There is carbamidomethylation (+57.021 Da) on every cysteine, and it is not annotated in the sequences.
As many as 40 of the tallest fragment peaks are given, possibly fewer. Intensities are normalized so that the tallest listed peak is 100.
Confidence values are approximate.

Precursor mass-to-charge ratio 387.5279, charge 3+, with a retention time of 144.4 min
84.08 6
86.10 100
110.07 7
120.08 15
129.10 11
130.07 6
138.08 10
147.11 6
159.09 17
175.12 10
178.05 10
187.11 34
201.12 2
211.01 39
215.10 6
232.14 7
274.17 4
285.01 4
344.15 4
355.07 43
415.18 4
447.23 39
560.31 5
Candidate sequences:
- DVEAWISQGR - 99%
Elemental formula: C50H77N15O17
Theoretical neutral mass: 1159.5622 Da
Protein: Pseudouridine synthase (rluB, A0A140FWP7)
Position in protein: 33-42
Observed mass: 1159.562 Da
Peak identities:
ion	m/z
L/I immonium	86.10
W immonium	159.09
y1	175.12
a2	187.11
int IS	201.12
b2	215.10
y2	232.14
b3	344.15
b4	415.18
y4	447.23
y5	560.31

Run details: organism=Pseudomonas putida KT2440. The sample: strain: PaW85 (KT2440 isogenic); material: whole cells; genotype: truA deletion; medium: M9 glucose + casamino acids; time: mid-log phase. Protease: trypsin. The instrument used was LTQ Orbitrap XL.